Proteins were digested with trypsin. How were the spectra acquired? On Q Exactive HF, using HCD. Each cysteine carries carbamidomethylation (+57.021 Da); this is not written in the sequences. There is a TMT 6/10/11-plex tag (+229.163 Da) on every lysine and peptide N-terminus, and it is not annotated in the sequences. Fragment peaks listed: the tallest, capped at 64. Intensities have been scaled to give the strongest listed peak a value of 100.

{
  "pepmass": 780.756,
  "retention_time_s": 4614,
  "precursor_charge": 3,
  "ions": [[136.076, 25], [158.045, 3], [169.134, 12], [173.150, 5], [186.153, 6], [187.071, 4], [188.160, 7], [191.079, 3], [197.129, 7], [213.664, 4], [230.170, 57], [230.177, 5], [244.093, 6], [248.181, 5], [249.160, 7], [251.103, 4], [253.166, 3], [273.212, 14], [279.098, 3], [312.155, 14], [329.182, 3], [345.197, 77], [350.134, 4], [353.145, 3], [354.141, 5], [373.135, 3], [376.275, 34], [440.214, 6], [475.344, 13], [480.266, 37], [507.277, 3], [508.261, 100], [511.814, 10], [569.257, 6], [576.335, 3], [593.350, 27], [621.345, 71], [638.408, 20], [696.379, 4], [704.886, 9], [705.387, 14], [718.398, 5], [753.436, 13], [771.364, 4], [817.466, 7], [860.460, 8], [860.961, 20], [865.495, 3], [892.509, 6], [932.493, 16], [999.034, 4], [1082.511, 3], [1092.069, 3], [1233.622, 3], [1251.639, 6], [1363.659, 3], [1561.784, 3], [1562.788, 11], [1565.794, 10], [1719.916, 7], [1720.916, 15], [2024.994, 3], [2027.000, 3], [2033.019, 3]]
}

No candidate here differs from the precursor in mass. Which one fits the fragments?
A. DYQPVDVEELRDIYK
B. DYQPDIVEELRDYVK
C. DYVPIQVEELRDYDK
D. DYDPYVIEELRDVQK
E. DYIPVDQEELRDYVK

E
Matched b and y ions stand at 3 for A, 8 for B, 4 for C, 3 for D and 15 for E.

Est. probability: 0.99
Peak labels: 136.076 -> immonium Y | 169.134 -> internal PV-28 | 197.129 -> internal PV | 230.170 -> tag ion | 244.093 -> internal DQ | 251.103 -> internal DY-28 | 279.098 -> internal DY | 312.155 -> internal PVD | 345.197 -> b1 | 373.135 -> internal DQE | 376.275 -> y1 | 440.214 -> internal PVDQ | 475.344 -> y2 | 480.266 -> a2 | 508.261 -> b2 | 511.814 -> y6^2+ | 569.257 -> internal PVDQE | 576.335 -> y7^2+ | 593.350 -> a3 | 621.345 -> b3 | 638.408 -> y3 | 696.379 -> y9-17^2+ | 704.886 -> y9^2+ | 705.387 -> y9^2+ M+1 | 718.398 -> b4 | 753.436 -> y4 | 817.466 -> b5 | 860.460 -> y12^2+ | 892.509 -> y5-17 | 932.493 -> b6 | 1719.916 -> y12